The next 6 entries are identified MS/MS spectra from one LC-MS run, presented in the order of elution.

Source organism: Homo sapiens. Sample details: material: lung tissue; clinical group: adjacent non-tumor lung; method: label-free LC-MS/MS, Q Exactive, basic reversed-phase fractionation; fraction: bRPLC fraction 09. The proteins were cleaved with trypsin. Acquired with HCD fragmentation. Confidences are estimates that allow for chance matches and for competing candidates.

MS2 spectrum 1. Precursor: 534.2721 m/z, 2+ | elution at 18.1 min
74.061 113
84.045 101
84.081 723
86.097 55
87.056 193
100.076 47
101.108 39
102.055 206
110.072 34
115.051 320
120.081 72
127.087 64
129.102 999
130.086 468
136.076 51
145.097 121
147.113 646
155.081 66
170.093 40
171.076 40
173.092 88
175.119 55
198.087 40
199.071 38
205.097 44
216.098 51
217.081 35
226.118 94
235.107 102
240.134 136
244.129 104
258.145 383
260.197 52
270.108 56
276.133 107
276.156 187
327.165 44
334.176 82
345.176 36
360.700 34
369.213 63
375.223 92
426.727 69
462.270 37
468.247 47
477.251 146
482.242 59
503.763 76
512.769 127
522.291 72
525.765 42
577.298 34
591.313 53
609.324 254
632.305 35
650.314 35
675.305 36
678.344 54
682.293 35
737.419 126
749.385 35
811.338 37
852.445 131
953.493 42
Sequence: (carb)-ATDKSFVEK (confidence 0.99)
Formula: C46H74N12O17 | Monoisotopic mass: 1066.5295 Da | Matched intensity: 78% | Cleavages seen: 8 of 8
Annotated peaks:
74.061 113 immonium T
84.045 101 immonium E-18
84.081 723 immonium K-17
86.097 55 ?
87.056 193 a1
100.076 47 ?
101.108 39 immonium K
102.055 206 immonium E
110.072 34 ?
115.051 320 b1
120.081 72 immonium F
127.087 64 ?
129.102 999 y1-18
130.086 468 y1-17
136.076 51 ?
145.097 121 ?
147.113 646 y1
155.081 66 ?
170.093 40 ?
171.076 40 ?
173.092 88 ?
175.119 55 ?
198.087 40 b2-18
199.071 38 internal TD-18
205.097 44 ?
216.098 51 b2
217.081 35 internal TD
226.118 94 ?
235.107 102 internal SF
240.134 136 ?
244.129 104 internal DK
258.145 383 y2-18
260.197 52 ?
270.108 56 ?
276.133 107 ?
276.156 187 y2
327.165 44 internal TDK-18
334.176 82 internal SFV
345.176 36 internal TDK
360.700 34 y6-17^2+
369.213 63 y6^2+
375.223 92 y3
426.727 69 y7^2+
462.270 37 internal KSFV
468.247 47 y8-18^2+
477.251 146 y8^2+
482.242 59 ?
503.763 76 ?
512.769 127 ?
522.291 72 y4
525.765 42 ?
577.298 34 ?
591.313 53 y5-18
609.324 254 y5
632.305 35 ?
650.314 35 ?
675.305 36 b6-18
678.344 54 ?
682.293 35 ?
737.419 126 y6
749.385 35 ?
811.338 37 ?
852.445 131 y7
953.493 42 y8

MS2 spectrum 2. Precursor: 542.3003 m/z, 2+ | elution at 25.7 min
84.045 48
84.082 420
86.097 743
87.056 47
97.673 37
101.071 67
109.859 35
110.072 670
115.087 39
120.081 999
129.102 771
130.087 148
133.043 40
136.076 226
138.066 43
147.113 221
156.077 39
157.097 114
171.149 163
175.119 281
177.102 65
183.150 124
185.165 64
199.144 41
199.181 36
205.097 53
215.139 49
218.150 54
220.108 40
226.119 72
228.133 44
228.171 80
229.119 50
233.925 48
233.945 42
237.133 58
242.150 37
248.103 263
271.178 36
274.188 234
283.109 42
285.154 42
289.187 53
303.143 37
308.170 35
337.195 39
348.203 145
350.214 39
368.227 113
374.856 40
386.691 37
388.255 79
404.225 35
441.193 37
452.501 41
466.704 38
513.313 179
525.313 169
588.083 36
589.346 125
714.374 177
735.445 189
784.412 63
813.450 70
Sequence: (carb)-GFTPLHVAAK (confidence 0.99)
Formula: C50H78N14O13 | Monoisotopic mass: 1082.5873 Da | Matched intensity: 63% | Cleavages seen: 7 of 9
Annotated peaks:
84.045 48 ?
84.082 420 immonium K-17
86.097 743 immonium L/I
87.056 47 ?
97.673 37 ?
101.071 67 ?
109.859 35 ?
110.072 670 immonium H
115.087 39 ?
120.081 999 immonium F
129.102 771 y1-18
130.087 148 y1-17
133.043 40 ?
136.076 226 ?
138.066 43 ?
147.113 221 y1
156.077 39 ?
157.097 114 ?
171.149 163 ?
175.119 281 ?
177.102 65 ?
183.150 124 ?
185.165 64 ?
199.144 41 ?
199.181 36 ?
205.097 53 ?
215.139 49 ?
218.150 54 y2
220.108 40 a2
226.119 72 ?
228.133 44 ?
228.171 80 ?
229.119 50 ?
233.925 48 ?
233.945 42 ?
237.133 58 internal HV
242.150 37 internal VAA
248.103 263 b2
271.178 36 y3-18
274.188 234 ?
283.109 42 ?
285.154 42 ?
289.187 53 y3
303.143 37 ?
308.170 35 internal HVA
337.195 39 ?
348.203 145 internal PLH
350.214 39 ?
368.227 113 y7^2+
374.856 40 ?
386.691 37 ?
388.255 79 y4
404.225 35 ?
441.193 37 ?
452.501 41 ?
466.704 38 ?
513.313 179 ?
525.313 169 y5
588.083 36 ?
589.346 125 internal PLHVAA
714.374 177 ?
735.445 189 y7
784.412 63 ?
813.450 70 ?

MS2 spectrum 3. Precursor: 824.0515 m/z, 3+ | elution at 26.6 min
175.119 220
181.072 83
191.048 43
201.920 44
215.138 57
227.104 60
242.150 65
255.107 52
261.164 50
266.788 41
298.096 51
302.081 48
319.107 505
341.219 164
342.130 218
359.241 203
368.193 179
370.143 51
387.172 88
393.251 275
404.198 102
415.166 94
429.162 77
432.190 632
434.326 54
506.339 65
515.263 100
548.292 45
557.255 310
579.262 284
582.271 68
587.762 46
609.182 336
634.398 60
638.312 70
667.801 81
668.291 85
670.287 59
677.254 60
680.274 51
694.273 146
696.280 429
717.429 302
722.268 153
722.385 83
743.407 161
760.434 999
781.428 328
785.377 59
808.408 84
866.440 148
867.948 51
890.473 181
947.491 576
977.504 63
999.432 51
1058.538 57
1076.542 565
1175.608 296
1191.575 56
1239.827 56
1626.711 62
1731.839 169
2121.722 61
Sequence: (carb)-HC(cam)NNGIPEDSKVEGPAFTDAIR (confidence 0.90)
Formula: C103H160N32O37S | Monoisotopic mass: 2469.1343 Da | Matched intensity: 36% | Cleavages seen: 9 of 21 | Protein match: Protein Niban 2 (NIBAN2, Q96TA1)
Annotated peaks:
175.119 220 y1
181.072 83 b1
191.048 43 ?
201.920 44 ?
215.138 57 ?
227.104 60 ?
242.150 65 ?
255.107 52 ?
261.164 50 ?
266.788 41 ?
298.096 51 ?
302.081 48 ?
319.107 505 ?
341.219 164 ?
342.130 218 internal PED
359.241 203 y3
368.193 179 ?
370.143 51 ?
387.172 88 ?
393.251 275 ?
404.198 102 ?
415.166 94 ?
429.162 77 internal PEDS
432.190 632 ?
434.326 54 ?
506.339 65 ?
515.263 100 ?
548.292 45 ?
557.255 310 internal PEDSK
579.262 284 ?
582.271 68 ?
587.762 46 ?
609.182 336 b5-17
634.398 60 ?
638.312 70 ?
667.801 81 ?
668.291 85 ?
670.287 59 ?
677.254 60 ?
680.274 51 ?
694.273 146 ?
696.280 429 ?
717.429 302 ?
722.268 153 b6-17
722.385 83 y6
743.407 161 ?
760.434 999 ?
781.428 328 ?
785.377 59 ?
808.408 84 ?
866.440 148 y16^2+
867.948 51 ?
890.473 181 y8
947.491 576 y9
977.504 63 ?
999.432 51 ?
1058.538 57 y10-18
1076.542 565 y10
1175.608 296 y11
1191.575 56 ?
1239.827 56 ?
1626.711 62 ?
1731.839 169 y16
2121.722 61 ?

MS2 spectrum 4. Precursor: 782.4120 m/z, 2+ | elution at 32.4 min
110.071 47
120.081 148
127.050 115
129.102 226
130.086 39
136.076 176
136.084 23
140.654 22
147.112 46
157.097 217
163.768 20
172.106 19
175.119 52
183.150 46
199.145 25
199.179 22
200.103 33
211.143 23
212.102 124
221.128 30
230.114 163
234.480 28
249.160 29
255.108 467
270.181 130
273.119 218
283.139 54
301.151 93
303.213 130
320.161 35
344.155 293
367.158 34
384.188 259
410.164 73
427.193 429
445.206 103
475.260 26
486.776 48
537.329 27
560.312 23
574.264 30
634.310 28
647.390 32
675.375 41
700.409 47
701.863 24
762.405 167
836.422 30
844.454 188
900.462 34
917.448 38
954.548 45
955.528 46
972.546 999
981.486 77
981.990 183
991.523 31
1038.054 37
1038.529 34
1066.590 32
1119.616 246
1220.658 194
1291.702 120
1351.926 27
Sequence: (carb)-TQATFPISSLGDRK (confidence 0.99)
Formula: C67H110N20O23 | Monoisotopic mass: 1562.8053 Da | Matched intensity: 64% | Cleavages seen: 9 of 13 | Protein match: Protein 4.2 (EPB42, P16452)
Annotated peaks:
110.071 47 ?
120.081 148 immonium F
127.050 115 ?
129.102 226 y1-18
130.086 39 y1-17
136.076 176 ?
136.084 23 ?
140.654 22 ?
147.112 46 y1
157.097 217 ?
163.768 20 ?
172.106 19 internal QA-28
175.119 52 ?
183.150 46 internal PI-28
199.145 25 ?
199.179 22 ?
200.103 33 internal QA
211.143 23 internal PI
212.102 124 ?
221.128 30 ?
230.114 163 ?
234.480 28 ?
249.160 29 ?
255.108 467 b2-18
270.181 130 ?
273.119 218 b2
283.139 54 internal QAT-18
301.151 93 internal QAT
303.213 130 y2
320.161 35 internal ATF
344.155 293 b3
367.158 34 ?
384.188 259 ?
410.164 73 ?
427.193 429 b4-18
445.206 103 b4
475.260 26 y4
486.776 48 y9^2+
537.329 27 ?
560.312 23 y10^2+
574.264 30 b5-18
634.310 28 ?
647.390 32 ?
675.375 41 y6
700.409 47 ?
701.863 24 y13-17^2+
762.405 167 y7
836.422 30 ?
844.454 188 ?
900.462 34 ?
917.448 38 ?
954.548 45 y9-18
955.528 46 y9-17
972.546 999 y9
981.486 77 ?
981.990 183 ?
991.523 31 ?
1038.054 37 ?
1038.529 34 ?
1066.590 32 ?
1119.616 246 y10
1220.658 194 y11
1291.702 120 y12
1351.926 27 ?

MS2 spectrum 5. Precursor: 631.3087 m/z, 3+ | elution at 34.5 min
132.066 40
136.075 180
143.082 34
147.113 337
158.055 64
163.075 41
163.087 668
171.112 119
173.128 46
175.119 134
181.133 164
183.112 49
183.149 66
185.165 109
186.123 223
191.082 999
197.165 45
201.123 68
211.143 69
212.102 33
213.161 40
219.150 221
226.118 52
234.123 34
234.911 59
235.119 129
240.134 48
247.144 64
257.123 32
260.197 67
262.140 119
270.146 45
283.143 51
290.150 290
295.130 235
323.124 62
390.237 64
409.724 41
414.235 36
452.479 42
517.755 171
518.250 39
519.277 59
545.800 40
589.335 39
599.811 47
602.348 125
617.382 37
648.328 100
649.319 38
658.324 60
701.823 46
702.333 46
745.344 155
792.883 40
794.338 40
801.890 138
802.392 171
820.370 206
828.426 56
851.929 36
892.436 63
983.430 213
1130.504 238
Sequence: (carb)-FVLSSGKFYGDEEKDK (confidence 0.99)
Formula: C85H126N20O29 | Monoisotopic mass: 1890.9000 Da | Matched intensity: 61% | Cleavages seen: 12 of 15 | Protein match: Calreticulin (CALR, P27797)
Annotated peaks:
132.066 40 ?
136.075 180 immonium Y
143.082 34 ?
147.113 337 y1
158.055 64 ?
163.075 41 ?
163.087 668 a1
171.112 119 ?
173.128 46 internal LS-28
175.119 134 ?
181.133 164 ?
183.112 49 internal LS-18
183.149 66 ?
185.165 109 internal VL-28
186.123 223 internal GK
191.082 999 b1
197.165 45 ?
201.123 68 internal LS
211.143 69 ?
212.102 33 ?
213.161 40 internal VL
219.150 221 ?
226.118 52 ?
234.123 34 ?
234.911 59 ?
235.119 129 ?
240.134 48 ?
247.144 64 ?
257.123 32 ?
260.197 67 ?
262.140 119 y2
270.146 45 ?
283.143 51 ?
290.150 290 b2
295.130 235 ?
323.124 62 ?
390.237 64 y3
409.724 41 ?
414.235 36 ?
452.479 42 ?
517.755 171 ?
518.250 39 ?
519.277 59 y4
545.800 40 ?
589.335 39 ?
599.811 47 ?
602.348 125 ?
617.382 37 ?
648.328 100 y5
649.319 38 ?
658.324 60 ?
701.823 46 y12^2+
702.333 46 ?
745.344 155 y13^2+
792.883 40 y14-18^2+
794.338 40 ?
801.890 138 y14^2+
802.392 171 y14^2+ 13C
820.370 206 y7
828.426 56 ?
851.929 36 ?
892.436 63 ?
983.430 213 y8
1130.504 238 y9

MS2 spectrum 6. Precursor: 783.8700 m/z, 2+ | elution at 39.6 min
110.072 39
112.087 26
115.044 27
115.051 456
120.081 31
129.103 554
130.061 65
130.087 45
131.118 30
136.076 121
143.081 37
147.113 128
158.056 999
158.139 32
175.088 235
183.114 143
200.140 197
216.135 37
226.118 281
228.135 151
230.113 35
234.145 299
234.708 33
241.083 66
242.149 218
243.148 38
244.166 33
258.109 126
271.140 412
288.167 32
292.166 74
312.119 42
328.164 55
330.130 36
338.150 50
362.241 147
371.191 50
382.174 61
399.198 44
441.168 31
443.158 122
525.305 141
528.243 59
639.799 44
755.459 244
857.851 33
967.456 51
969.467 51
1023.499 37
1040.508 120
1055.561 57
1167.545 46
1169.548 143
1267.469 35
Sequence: (ac)-NLQEAEEWYKSK (confidence 0.90)
Formula: C70H103N17O24 | Monoisotopic mass: 1565.7362 Da | Matched intensity: 32% | Cleavages seen: 7 of 11
Annotated peaks:
110.072 39 ?
112.087 26 ?
115.044 27 ?
115.051 456 ?
120.081 31 ?
129.103 554 y1-18
130.061 65 ?
130.087 45 y1-17
131.118 30 ?
136.076 121 immonium Y
143.081 37 ?
147.113 128 y1
158.056 999 ?
158.139 32 ?
175.088 235 ?
183.114 143 ?
200.140 197 ?
216.135 37 y2-18
226.118 281 ?
228.135 151 ?
230.113 35 ?
234.145 299 y2
234.708 33 ?
241.083 66 ?
242.149 218 a2
243.148 38 ?
244.166 33 ?
258.109 126 ?
271.140 412 ?
288.167 32 ?
292.166 74 ?
312.119 42 internal EAE-18
328.164 55 ?
330.130 36 internal EAE
338.150 50 ?
362.241 147 y3
371.191 50 internal LQE
382.174 61 ?
399.198 44 ?
441.168 31 ?
443.158 122 ?
525.305 141 y4
528.243 59 ?
639.799 44 ?
755.459 244 ?
857.851 33 ?
967.456 51 ?
969.467 51 y7
1023.499 37 ?
1040.508 120 y8
1055.561 57 ?
1167.545 46 ?
1169.548 143 y9
1267.469 35 ?